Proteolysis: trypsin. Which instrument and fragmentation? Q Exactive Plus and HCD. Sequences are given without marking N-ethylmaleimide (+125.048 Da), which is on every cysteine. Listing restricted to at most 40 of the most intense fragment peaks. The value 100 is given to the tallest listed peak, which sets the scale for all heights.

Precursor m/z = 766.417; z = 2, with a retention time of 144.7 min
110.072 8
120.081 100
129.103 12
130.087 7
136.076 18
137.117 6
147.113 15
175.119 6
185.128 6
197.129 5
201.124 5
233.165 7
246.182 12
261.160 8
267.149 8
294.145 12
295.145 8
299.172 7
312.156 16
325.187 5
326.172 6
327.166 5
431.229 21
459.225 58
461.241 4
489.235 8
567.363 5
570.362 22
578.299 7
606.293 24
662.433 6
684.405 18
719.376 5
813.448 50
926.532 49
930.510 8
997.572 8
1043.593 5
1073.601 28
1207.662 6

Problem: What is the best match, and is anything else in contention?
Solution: [-17.0265]-QTVFFIENPQVVK
How sure: near certain, 99%
Could also be: none

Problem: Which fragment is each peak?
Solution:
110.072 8 none
120.081 100 imm(F)
129.103 12 y1-H2O
130.087 7 y1-NH3
136.076 18 none
137.117 6 none
147.113 15 y1
175.119 6 none
185.128 6 none
197.129 5 none
201.124 5 int TV
233.165 7 int FI-CO
246.182 12 y2
261.160 8 int FI
267.149 8 int FF-CO
294.145 12 b3-H2O
295.145 8 int FF
299.172 7 none
312.156 16 b3
325.187 5 int PQV
326.172 6 none
327.166 5 none
431.229 21 a4
459.225 58 b4
461.241 4 none
489.235 8 none
567.363 5 none
570.362 22 y5
578.299 7 a5
606.293 24 b5
662.433 6 none
684.405 18 y6
719.376 5 b6
813.448 50 y7
926.532 49 y8
930.510 8 none
997.572 8 none
1043.593 5 none
1073.601 28 y9
1207.662 6 none

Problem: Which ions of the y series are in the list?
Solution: y1, y2, y5, y6, y7, y8 and y9.

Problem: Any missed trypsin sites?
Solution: Count: 0.

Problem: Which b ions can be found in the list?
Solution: b3, b4, b5 and b6.